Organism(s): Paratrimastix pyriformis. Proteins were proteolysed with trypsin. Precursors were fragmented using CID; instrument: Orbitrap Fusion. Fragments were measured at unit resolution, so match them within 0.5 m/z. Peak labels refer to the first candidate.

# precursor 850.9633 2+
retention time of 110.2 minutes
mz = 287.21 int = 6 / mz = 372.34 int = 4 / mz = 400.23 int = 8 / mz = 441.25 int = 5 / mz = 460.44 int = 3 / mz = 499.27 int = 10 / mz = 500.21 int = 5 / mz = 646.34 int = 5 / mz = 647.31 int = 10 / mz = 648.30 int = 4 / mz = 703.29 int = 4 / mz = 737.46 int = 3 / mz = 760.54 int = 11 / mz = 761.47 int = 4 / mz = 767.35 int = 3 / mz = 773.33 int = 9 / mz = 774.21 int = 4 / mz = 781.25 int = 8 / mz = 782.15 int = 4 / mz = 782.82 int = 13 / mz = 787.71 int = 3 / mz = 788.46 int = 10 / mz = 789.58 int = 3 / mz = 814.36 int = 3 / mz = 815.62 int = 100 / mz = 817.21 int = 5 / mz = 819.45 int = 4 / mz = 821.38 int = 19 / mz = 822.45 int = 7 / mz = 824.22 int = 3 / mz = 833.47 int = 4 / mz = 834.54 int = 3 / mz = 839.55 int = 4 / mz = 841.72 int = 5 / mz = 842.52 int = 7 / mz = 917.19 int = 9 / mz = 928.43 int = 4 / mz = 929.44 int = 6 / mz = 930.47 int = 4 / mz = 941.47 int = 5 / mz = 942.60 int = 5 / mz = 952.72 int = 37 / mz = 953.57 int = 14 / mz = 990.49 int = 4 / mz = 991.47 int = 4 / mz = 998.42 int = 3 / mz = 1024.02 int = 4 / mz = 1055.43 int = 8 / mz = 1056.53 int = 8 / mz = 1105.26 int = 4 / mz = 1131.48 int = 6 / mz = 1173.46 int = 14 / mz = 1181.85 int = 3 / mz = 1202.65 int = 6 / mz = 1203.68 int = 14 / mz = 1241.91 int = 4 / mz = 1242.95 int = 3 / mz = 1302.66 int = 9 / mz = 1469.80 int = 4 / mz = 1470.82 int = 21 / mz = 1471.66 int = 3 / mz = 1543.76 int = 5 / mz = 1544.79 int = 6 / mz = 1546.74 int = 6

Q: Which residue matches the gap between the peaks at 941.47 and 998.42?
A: gap=56.95; residue=glycine (G); residue mass=57.02

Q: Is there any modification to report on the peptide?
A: Yes, as follows: a TMT 6/10/11-plex tag on the N-terminus.

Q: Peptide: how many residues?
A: 15 amino acid residues.

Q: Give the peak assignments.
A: y7 = 773.33 | y9 +PA = 941.47 | y10 +G = 998.42 | y11 +G = 1055.43 | y12 +F = 1202.65 | b1 +[TMT6plex]-G = 287.21 | b2 +L = 400.23 | b3 +V = 499.27 | b4 +F = 646.34 | b5 +G = 703.29 | b6 +G = 760.54 | b8 +PA = 928.43 | b13 = 1469.80 | b7-H2O = 839.55 | a2 = 372.34 | b6 isotope = 761.47 | y7 isotope = 774.21

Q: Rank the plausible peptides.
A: [TMT6plex]-GLVFGGPAPSELDGR [0.99]

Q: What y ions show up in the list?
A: y7, y9, y10, y11 and y12.

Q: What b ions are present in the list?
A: b1, b2, b3, b4, b5, b6, b8 and b13.